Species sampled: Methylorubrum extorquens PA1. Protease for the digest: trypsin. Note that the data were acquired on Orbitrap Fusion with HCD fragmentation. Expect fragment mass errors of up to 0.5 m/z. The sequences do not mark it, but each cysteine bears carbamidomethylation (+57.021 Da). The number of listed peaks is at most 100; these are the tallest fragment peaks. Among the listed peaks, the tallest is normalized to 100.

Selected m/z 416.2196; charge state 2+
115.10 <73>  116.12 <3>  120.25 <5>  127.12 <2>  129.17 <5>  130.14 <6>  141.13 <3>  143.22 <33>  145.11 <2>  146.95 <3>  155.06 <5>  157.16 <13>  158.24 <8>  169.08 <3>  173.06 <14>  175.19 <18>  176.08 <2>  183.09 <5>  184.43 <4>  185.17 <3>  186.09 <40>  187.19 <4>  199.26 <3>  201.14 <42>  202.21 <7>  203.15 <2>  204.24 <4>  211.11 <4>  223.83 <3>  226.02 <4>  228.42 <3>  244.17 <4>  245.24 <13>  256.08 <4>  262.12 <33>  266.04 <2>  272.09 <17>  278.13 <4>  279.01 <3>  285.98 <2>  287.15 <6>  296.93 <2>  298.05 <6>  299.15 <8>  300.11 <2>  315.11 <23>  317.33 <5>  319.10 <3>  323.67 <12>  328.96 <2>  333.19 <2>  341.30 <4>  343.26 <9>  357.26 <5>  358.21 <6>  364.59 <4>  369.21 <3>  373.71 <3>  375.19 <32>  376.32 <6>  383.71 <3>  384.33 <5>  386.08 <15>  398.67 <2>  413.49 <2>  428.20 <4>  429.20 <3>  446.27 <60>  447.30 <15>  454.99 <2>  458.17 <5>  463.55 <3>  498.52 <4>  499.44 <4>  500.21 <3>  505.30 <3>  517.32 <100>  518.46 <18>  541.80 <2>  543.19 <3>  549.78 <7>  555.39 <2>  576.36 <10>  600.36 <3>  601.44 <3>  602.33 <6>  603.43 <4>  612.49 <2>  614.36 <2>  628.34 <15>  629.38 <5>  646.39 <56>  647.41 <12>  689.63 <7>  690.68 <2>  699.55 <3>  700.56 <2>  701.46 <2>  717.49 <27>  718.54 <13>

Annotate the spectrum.
* 175.19 = y1 +R
* 375.19 = y3 +EA
* 446.27 = y4 +A
* 646.39 = y6 +LS
* 323.67 = y6(2+)
* 717.49 = y7 +A
* 186.09 = b2 +NA
* 299.15 = b3 +L
* 157.16 = y1-H2O
* 357.26 = y3-H2O
* 428.20 = y4-H2O
* 628.34 = y6-H2O
* 169.08 = b2-NH3
* 369.21 = b4-NH3
* 376.32 = y3+i
* 447.30 = y4+i
* 647.41 = y6+i
* 718.54 = y7+i

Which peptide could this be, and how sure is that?
NALSAEAR
Match confidence: 99%